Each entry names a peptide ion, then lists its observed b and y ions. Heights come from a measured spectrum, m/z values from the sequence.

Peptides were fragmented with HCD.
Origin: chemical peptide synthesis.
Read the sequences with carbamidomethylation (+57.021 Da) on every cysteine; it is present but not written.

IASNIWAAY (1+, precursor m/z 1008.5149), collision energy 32
182.081: 583 y1 | 185.128: 2494 b2 | 253.118: 988 y2 | 324.155: 244 y3 | 386.203: 10000 b4
499.287: 4265 b5 | 510.235: 688 y4 | 623.319: 188 y5 | 685.367: 1624 b6 | 756.404: 2839 b7
827.441: 800 b8

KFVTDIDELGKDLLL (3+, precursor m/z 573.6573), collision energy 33
132.102: 10000 y1 | 245.186: 1473 y2 | 276.171: 831 b2 | 375.239: 1733 b3 | 386.252: 495 y7²⁺
410.216: 126 b7²⁺ | 474.737: 128 b8²⁺ | 476.287: 718 b4 | 591.314: 3408 b5 | 601.392: 367 y5
623.838: 243 b11²⁺ | 658.413: 3752 y6 | 681.351: 6343 b12²⁺ | 704.398: 1901 b6 | 737.893: 3826 b13²⁺
771.497: 715 y7 | 794.435: 556 b14²⁺ | 819.425: 2340 b7 | 900.540: 252 y8 | 948.467: 2632 b8
1015.567: 212 y9 | 1061.551: 906 b9 | 1118.573: 495 b10 | 1246.668: 140 b11 | 1361.695: 91 b12

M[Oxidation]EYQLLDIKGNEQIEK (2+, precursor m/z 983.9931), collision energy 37
147.113: 1980 y1 | 276.155: 2542 y2 | 277.085: 9609 b2 | 389.239: 1770 y3 | 440.149: 10000 b3
517.298: 1296 y4 | 529.796: 145 y9²⁺ | 568.207: 3301 b4 | 587.309: 146 y10²⁺ | 646.341: 1057 y5
681.291: 1514 b5 | 700.393: 271 y12²⁺ | 760.384: 895 y6 | 794.375: 249 b6 | 817.405: 5073 y7
845.954: 268 y14²⁺ | 846.419: 406 b14²⁺ | 909.402: 424 b7 | 945.500: 3167 y8 | 1058.584: 2529 y9
1150.581: 105 b9 | 1173.611: 2498 y10 | 1286.695: 2283 y11 | 1399.779: 1142 y12 | 1527.838: 229 y13

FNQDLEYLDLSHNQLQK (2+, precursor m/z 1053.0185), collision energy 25
147.113: 1046 y1 | 262.119: 1917 b2 | 275.171: 2996 y2 | 388.255: 2805 y3 | 390.177: 2012 b3
505.204: 4561 b4 | 516.314: 972 y4 | 618.288: 3005 b5 | 630.357: 3953 y5 | 679.857: 439 y11²⁺
744.378: 482 y12²⁺ | 747.331: 3772 b6 | 767.416: 4229 y6 | 800.920: 3152 y13²⁺ | 854.448: 8315 y7
858.434: 1335 y14²⁺ | 859.394: 692 b14²⁺ | 910.394: 2900 b7 | 915.936: 678 b15²⁺ | 922.463: 3899 y15²⁺
967.532: 7378 y8 | 979.484: 2120 y16²⁺ | 979.966: 3325 b16²⁺ | 1023.478: 2457 b8 | 1082.559: 10000 y9
1138.505: 2671 b9 | 1195.643: 7119 y10 | 1251.589: 1249 b10 | 1338.621: 507 b11 | 1358.706: 7637 y11
1475.680: 586 b12 | 1487.749: 4668 y12 | 1589.723: 662 b13 | 1600.833: 2010 y13 | 1715.860: 1533 y14
1717.782: 1096 b14 | 1830.866: 1816 b15 | 1843.918: 151 y15 | 1958.924: 381 b16

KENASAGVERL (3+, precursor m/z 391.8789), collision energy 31
132.102: 450 y1 | 258.145: 527 b2 | 258.661: 541 y4²⁺ | 288.203: 1561 y2 | 372.188: 2280 b3
417.246: 7642 y3 | 443.225: 2385 b4 | 516.314: 2581 y4 | 530.257: 1113 b5 | 573.336: 10000 y5
644.373: 3391 y6 | 658.315: 1064 b7

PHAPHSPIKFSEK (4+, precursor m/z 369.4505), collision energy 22
147.113: 1770 y1 | 235.119: 3745 b2 | 255.632: 2573 y4²⁺ | 270.638: 6382 b5²⁺ | 276.155: 656 y2
283.501: 792 y7³⁺ | 306.156: 946 b3 | 312.511: 780 y8³⁺ | 314.154: 5239 b6²⁺ | 319.679: 475 y5²⁺
322.515: 262 b9³⁺ | 358.198: 1025 y9³⁺ | 362.680: 1968 b7²⁺ | 363.187: 5557 y3 | 371.538: 1290 b10³⁺
376.221: 374 y6²⁺ | 390.549: 1147 y10³⁺ | 400.549: 111 b11³⁺ | 403.209: 147 b4 | 414.228: 2852 y11³⁺
419.222: 3787 b8²⁺ | 424.747: 8677 y7²⁺ | 443.563: 1887 b12³⁺ | 459.914: 10000 y12³⁺ | 468.263: 8120 y8²⁺
483.269: 1118 b9²⁺ | 510.256: 5752 y4 | 536.793: 864 y9²⁺ | 540.268: 776 b5 | 585.319: 944 y10²⁺
620.838: 156 y11²⁺ | 627.300: 544 b6 | 638.351: 1941 y5 | 751.435: 599 y6 | 837.437: 405 b8
848.488: 649 y7 | 935.520: 165 y8

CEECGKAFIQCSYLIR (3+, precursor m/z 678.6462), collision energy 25
175.119: 1068 y1 | 288.203: 340 y2 | 290.081: 3394 b2 | 401.287: 925 y3 | 406.210: 928 y6²⁺
418.157: 285 b7²⁺ | 419.123: 1658 b3 | 470.239: 1599 y7²⁺ | 491.691: 1261 b8²⁺ | 526.781: 640 y8²⁺
548.234: 1251 b9²⁺ | 564.350: 1304 y4 | 579.154: 312 b4 | 612.263: 1573 b10²⁺ | 651.382: 2986 y5
692.278: 689 b11²⁺ | 699.882: 214 y11²⁺ | 728.392: 2598 y12²⁺ | 764.270: 231 b6 | 808.408: 5483 y13²⁺
811.413: 6436 y6 | 835.307: 997 b7 | 872.929: 10000 y14²⁺ | 937.450: 1578 y15²⁺ | 939.472: 4585 y7
982.376: 2307 b8 | 1052.556: 1122 y8 | 1095.460: 1361 b9 | 1199.624: 281 y9 | 1223.518: 326 b10
1270.661: 240 y10

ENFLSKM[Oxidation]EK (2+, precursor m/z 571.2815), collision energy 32
147.113: 1790 y1 | 244.093: 7085 b2 | 276.155: 633 y2 | 319.663: 212 y5²⁺ | 376.205: 806 y6²⁺
391.161: 2991 b3 | 423.191: 2661 y3 | 449.739: 3142 y7²⁺ | 504.245: 339 b4 | 506.760: 2324 y8²⁺
551.286: 2101 y4 | 591.277: 150 b5 | 638.318: 10000 y5 | 719.372: 71 b6 | 751.402: 6040 y6
866.408: 206 b7 | 898.470: 3223 y7 | 995.450: 451 b8 | 1012.513: 203 y8

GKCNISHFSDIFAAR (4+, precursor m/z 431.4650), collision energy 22
159.100: 238 y3²⁺ | 175.119: 581 y1 | 186.124: 277 b2 | 232.634: 1842 y4²⁺ | 246.156: 1581 y2
317.193: 7036 y3 | 382.838: 56 b10³⁺ | 464.262: 3921 y4 | 472.724: 209 b8²⁺ | 516.240: 139 b9²⁺
573.281: 249 b5 | 573.753: 10000 b10²⁺ | 630.296: 5269 b11²⁺ | 703.830: 573 b12²⁺ | 797.372: 78 b7
1146.500: 323 b10

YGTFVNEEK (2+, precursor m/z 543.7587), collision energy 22
147.113: 1223 y1 | 221.092: 9561 b2 | 276.155: 2092 y2 | 322.140: 6284 b3 | 383.193: 991 y6²⁺
405.198: 1000 y3 | 433.716: 5835 y7²⁺ | 462.227: 388 y8²⁺ | 469.208: 1200 b4 | 519.241: 6714 y4
568.277: 1381 b5 | 618.309: 9404 y5 | 682.320: 158 b6 | 765.378: 10000 y6 | 811.362: 422 b7
866.425: 8232 y7 | 923.447: 8350 y8 | 940.405: 355 b8

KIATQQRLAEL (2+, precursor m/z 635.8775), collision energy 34
132.102: 445 y1 | 242.186: 1248 b2 | 261.145: 114 y2 | 313.223: 1149 b3 | 332.182: 83 y3
413.748: 432 b7²⁺ | 414.271: 111 b4 | 470.290: 327 b8²⁺ | 505.809: 692 b9²⁺ | 542.330: 57 b5
570.330: 1369 b10²⁺ | 571.830: 201 y10²⁺ | 601.367: 640 y5 | 670.388: 149 b6 | 729.425: 995 y6
826.489: 74 b7 | 857.484: 1255 y7 | 939.573: 95 b8 | 958.532: 3644 y8 | 1010.611: 262 b9
1029.569: 10000 y9 | 1139.653: 89 b10 | 1142.653: 3105 y10

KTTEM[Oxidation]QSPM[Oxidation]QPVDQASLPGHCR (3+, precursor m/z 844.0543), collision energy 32
175.119: 1243 y1 | 313.645: 3608 y5²⁺ | 335.150: 1378 y2 | 626.283: 10000 y5 | 822.366: 3875 b7
826.399: 5244 y7 | 897.436: 3701 y8 | 1025.495: 2615 y9 | 1140.521: 3711 y10 | 1194.513: 2708 b10
1336.643: 3120 y12